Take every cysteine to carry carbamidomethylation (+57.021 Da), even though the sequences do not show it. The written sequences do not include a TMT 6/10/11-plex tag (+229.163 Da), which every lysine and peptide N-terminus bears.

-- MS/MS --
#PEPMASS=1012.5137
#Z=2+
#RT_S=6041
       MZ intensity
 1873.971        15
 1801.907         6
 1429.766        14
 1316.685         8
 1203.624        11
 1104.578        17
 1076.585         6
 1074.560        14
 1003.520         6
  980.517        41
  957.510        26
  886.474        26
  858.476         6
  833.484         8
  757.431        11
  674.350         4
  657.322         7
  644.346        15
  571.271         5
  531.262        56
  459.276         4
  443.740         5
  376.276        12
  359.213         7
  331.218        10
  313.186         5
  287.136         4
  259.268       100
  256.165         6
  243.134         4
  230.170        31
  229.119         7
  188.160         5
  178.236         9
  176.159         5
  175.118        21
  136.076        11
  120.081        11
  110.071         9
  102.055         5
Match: EGDILEAFVM(ox)QEIER
P(correct): 99%
Alternative assignments: none close
PTMs: oxidation on M10
Elemental formula: C85[13C]4H143N20[15N]O30S
Calculated monoisotopic mass: 2023.0135 Da
Error: -0.3 ppm
Bond coverage: 9 of 14
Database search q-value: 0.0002
Protein: Translation initiation factor IF-2 (infB, P17889)
Taxon: Bacillus subtilis
Measured neutral mass: 2023.013 Da
Order not fixed by the main ion series: G2-D3, V9-M10, Q11-E14
Fragment matches:
immonium E	102.06
immonium F	120.08
y1	175.12
int. DI	229.12
tag ion	230.17
int. LE	243.13
y2-NH3	287.14
a1	331.22
b1	359.21
b3	531.26
b4	644.35
y5-NH3	657.32
y5	674.35
b5	757.43
a6	858.48
b6	886.47
b7	957.51
p-CH4SO²⁺	980.52
y8-CH4SO	1003.52
y9-CH4SO	1074.56
a8	1076.59
b8	1104.58
y11-CH4SO	1316.69
y12-CH4SO	1429.77

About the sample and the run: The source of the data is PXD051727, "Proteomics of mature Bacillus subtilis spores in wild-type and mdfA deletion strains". Sample species: Bacillus subtilis PY79. Enzyme: trypsin. Acquisition instrument: Orbitrap Fusion.